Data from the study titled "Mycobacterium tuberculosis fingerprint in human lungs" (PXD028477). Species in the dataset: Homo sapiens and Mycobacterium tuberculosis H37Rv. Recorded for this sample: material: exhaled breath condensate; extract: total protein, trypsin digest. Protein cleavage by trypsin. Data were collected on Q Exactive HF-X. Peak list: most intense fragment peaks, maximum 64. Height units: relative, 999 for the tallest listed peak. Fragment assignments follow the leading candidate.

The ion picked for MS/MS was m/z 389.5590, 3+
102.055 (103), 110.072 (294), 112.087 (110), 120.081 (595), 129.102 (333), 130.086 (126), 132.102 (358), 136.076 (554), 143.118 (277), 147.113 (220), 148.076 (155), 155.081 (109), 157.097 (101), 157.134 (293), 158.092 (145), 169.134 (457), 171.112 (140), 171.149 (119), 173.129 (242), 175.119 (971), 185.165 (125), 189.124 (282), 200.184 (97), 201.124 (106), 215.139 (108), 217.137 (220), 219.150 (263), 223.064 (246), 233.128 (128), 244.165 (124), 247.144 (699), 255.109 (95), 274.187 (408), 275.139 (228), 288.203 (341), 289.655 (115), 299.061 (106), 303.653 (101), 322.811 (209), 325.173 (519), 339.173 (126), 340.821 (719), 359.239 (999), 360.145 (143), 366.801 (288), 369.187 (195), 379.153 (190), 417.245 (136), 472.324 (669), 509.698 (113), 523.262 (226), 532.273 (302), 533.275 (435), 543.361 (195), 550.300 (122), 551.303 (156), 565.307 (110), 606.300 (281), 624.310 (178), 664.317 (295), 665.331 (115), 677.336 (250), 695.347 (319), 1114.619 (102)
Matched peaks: 175.119 y1, 288.203 y2, 359.239 y3, 472.324 y4, 543.361 y5, 369.187 b3, 523.262 b5, 624.310 b6, 695.347 b7, 158.092 y1-NH3, 255.109 b2-NH3, 606.300 b6-H2O, 303.653 b6-H2O²⁺, 677.336 b7-H2O, 339.173 b7-H2O²⁺, 112.087 immonium R-NH3
Candidate peptides: {"DRPPGTAIALR": "99%"}
Mods: none
Chemical formula: C50H87N17O15
Monoisotopic mass: 1165.6568 Da
Mass error: -1.4 ppm
Share of listed intensity explained: 31%
Bonds covered: 7 of 10
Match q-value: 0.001
Protein: Uncharacterized protein (Rv0184, O07428)
Residues the ladder does not order: D1-P3, P4-G5